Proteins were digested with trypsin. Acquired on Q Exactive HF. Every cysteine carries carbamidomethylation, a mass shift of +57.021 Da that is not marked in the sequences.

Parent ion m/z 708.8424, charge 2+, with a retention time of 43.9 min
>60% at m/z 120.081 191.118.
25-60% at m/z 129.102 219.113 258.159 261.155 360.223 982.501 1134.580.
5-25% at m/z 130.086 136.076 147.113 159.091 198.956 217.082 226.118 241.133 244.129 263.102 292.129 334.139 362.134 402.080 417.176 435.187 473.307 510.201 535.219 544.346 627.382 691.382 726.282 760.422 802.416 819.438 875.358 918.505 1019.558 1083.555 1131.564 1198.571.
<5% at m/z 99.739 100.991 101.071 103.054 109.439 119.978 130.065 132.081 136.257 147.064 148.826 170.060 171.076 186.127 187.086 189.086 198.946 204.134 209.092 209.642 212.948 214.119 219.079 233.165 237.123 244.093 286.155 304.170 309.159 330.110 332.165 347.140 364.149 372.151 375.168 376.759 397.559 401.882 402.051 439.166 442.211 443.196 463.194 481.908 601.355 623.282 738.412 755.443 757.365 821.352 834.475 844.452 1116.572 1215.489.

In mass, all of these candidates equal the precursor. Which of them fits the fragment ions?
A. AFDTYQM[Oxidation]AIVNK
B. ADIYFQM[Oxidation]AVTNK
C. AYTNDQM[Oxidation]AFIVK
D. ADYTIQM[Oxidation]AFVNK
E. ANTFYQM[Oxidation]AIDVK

A; AFDTYQM[Oxidation]AIVNK.

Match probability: 99%
Fragment assignments: 120.081 (immonium F); 191.118 (a(2)); 261.155 (y(2)); 360.223 (y(3)); 1134.580 (y(10)-64); 219.113 (b(2)); 129.102 (y(1)-18); 982.501 (y(8)); 544.346 (y(5)); 819.438 (y(7)); 136.076 (immonium Y); 473.307 (y(4)); 334.139 (b(3)); 263.102 (int(FD)); 147.113 (y(1)); 691.382 (y(6)); 918.505 (y(8)-64); 217.082 (int(DT)); 1083.555 (y(9)); 435.187 (b(4)); 1198.571 (y(10)); 292.129 (int(YQ)); 510.201 (int(YQM[Oxidation]A)); 627.382 (y(6)-64); 130.086 (y(1)-17); 802.416 (y(7)-17); 417.176 (b(4)-18); 244.129 (y(2)-17); 101.071 (immonium Q); 347.140 (int(QM[Oxidation]A)); 755.443 (y(7)-64); 332.165 (int(M[Oxidation]AI)); 219.079 (int(M[Oxidation]A)); 364.149 (int(FDT)); 439.166 (int(YQM[Oxidation])); 214.119 (int(VN)); 189.086 (int(DT-28))